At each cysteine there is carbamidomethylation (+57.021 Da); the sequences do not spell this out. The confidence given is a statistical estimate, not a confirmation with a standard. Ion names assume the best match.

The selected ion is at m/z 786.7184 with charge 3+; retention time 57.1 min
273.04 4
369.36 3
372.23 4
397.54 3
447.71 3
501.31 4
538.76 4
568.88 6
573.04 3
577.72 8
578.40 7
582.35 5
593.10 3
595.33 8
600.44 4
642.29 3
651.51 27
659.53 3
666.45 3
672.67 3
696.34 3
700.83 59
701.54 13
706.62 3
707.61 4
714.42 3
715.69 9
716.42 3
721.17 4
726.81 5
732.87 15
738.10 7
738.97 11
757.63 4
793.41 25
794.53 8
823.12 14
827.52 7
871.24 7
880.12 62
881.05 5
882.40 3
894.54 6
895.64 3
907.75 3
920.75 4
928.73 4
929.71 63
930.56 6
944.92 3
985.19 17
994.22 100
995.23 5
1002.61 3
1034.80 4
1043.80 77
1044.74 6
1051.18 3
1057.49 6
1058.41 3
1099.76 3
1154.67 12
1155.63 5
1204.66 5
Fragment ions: y3 +HGR 369.36; y5 +PE 595.33; y7 +PT 793.41; y8 +T 894.54; y10 +PY 1154.67; y12^2 +EF 715.69; y15^2 +NIT 880.12; y16^2 +V 929.71; y17^2 +E 994.22; y18^2 +V 1043.80; y19^3 +Q 738.97; b3 +SGQ 273.04; b4 +V 372.23; b5 +E 501.31; b6 +V 600.44; b7 +N 714.42; b8 +I 827.52; b11 +TEF 1204.66; b13^2 +PY 732.87; y17-H2O^2 985.19; b6-H2O 582.35; y11^2 or b12^2 651.51; y14^2 or b15-H2O^2 823.12; y7+i 794.53; y8+i 895.64; y10+i 1155.63
Suggested sequence: SGQVEVNITEFPYTPTPEHGR (99%)
Modified residues: none
Molecular formula: C104H156N28O35
Mass error: +1.9 ppm
Bond coverage: 13 of 20
Residues whose order the peaks leave open: S1-G2, E10-F11, P12-Y13, P15-T16, P17-E18, H19-R21

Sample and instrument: Species listed for the study: Mus musculus and Rattus norvegicus. Sample details: material: brain membrane fraction; treatment: affinity purification with anti-NRX1-3; method: Orbitrap Elite, CID top10. Protein digestion was performed with trypsin. For these spectra the fragmentation method was CID. Low-resolution MS/MS; allow 0.5 m/z on fragment masses.